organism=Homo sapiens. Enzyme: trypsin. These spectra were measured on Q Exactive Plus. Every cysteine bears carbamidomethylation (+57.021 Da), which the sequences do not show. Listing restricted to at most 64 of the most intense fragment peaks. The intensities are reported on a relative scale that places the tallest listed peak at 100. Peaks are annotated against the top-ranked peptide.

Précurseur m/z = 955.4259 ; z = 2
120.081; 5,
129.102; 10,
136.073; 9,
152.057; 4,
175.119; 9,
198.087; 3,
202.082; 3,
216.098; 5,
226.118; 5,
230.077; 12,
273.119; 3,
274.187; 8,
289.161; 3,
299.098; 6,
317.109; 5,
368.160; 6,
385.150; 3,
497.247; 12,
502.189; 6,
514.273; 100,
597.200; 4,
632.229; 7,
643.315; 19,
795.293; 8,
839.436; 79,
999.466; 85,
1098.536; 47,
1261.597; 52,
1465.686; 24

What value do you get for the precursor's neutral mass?
1908.837 Da, i.e. (m/z − 1.00728) × 2.

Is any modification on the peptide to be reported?
No, nothing to report.

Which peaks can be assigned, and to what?
175.12 y(1)
289.16 y(2)
514.27 y(4)
643.32 y(5)
839.44 y(7)
999.47 y(8)
1098.54 y(9)
1261.60 y(10)
1465.69 y(12)
230.08 b(2)
317.11 b(3)
502.19 b(5)
497.25 y(4)-NH3
299.10 b(3)-H2O
632.23 b(6)-NH3
795.29 b(7)-NH3
202.08 a(2)
198.09 int SQ-H2O
216.10 int SQ
226.12 int PQ
273.12 int SQG
368.16 int GFY
120.08 F immonium
136.07 Y immonium

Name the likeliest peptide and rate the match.
DNSQGFYVCPVEPQNR
Posterior probability: 99%
Close rivals: -

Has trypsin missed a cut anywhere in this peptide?
There are none.